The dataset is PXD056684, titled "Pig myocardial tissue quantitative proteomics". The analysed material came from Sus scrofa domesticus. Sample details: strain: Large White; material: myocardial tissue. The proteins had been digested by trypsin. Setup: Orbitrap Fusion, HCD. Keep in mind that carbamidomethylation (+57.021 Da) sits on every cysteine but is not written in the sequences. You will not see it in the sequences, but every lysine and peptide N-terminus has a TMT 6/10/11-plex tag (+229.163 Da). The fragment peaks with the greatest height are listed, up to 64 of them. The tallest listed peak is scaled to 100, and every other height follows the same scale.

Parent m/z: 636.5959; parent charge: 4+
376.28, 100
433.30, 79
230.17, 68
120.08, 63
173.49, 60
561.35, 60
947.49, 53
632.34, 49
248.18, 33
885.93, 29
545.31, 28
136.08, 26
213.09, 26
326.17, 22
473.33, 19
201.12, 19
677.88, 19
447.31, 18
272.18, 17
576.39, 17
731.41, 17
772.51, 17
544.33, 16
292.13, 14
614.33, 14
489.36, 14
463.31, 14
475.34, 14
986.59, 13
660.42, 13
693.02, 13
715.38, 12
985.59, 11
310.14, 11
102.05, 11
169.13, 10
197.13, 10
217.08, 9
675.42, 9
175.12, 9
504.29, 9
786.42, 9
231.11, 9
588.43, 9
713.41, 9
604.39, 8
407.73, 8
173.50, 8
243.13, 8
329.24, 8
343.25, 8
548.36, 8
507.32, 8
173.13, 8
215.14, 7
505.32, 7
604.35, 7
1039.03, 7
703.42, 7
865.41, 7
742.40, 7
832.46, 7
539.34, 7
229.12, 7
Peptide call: VTDSVTDLEFTVPDLVQGK + a sodium ion in place of a proton (+21.982 Da) (site open)
Estimated probability: 0.90
Labelled peaks:
y1 376.28
y2 433.30
y3 561.35
y4 660.42
y7²⁺ 504.29
y9²⁺ 604.35
y10²⁺ 677.88
y11²⁺ 742.40
b1 329.24
b3 545.31
b4 632.34
b5 731.41
b6 832.46
b7 947.49
y3-NH3 544.33
b4-H2O 614.33
b5-H2O 713.41
a5 703.42
int VP-CO 169.13
int VT-CO 173.13
int VP 197.13
int VT 201.12
int LE-CO 215.14
int TD 217.08
int DL 229.12
int LE 243.13
Imm-E 102.05
Imm-F 120.08
cleaved tag 230.17